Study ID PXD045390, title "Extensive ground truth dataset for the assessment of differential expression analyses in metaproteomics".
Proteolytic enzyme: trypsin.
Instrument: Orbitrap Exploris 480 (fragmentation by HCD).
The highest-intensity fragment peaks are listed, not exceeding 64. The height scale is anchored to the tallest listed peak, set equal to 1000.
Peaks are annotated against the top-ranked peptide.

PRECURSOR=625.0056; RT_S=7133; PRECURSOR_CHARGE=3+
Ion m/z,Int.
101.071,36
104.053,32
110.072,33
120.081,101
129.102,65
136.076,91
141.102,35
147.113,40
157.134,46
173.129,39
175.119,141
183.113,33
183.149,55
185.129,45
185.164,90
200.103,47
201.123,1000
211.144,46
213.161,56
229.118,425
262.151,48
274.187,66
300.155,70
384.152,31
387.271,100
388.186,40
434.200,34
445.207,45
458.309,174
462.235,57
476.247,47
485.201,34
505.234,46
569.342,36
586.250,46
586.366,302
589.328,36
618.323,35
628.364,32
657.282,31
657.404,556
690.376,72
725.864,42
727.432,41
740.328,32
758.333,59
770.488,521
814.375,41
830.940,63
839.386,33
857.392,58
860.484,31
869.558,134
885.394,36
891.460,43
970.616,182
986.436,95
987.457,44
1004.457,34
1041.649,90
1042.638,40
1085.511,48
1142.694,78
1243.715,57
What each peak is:
m/z 101.071: immonium Q
m/z 157.134: int. IA-CO
m/z 175.119: y1
m/z 185.129: int. IA
m/z 185.164: int. VL-CO
m/z 200.103: int. AQ
m/z 201.123: a2
m/z 213.161: int. VL
m/z 229.118: b2
m/z 274.187: y2
m/z 300.155: b3
m/z 387.271: y3
m/z 458.309: y4
m/z 569.342: y5-NH3
m/z 586.366: y5
m/z 657.404: y6
m/z 770.488: y7
m/z 869.558: y8
m/z 885.394: b10-H2O
m/z 970.616: y9
m/z 986.436: b11-H2O
m/z 1004.457: b11
m/z 1041.649: y10
m/z 1085.511: b12-H2O
m/z 1142.694: y11
Top candidate: DIAGDGTTTATVLAQAIVR
Confidence in the match: uncertain
Could also be: DLAGDGTTTATVLAQAIVR (uncertain)
I/L variants: identical fragment masses.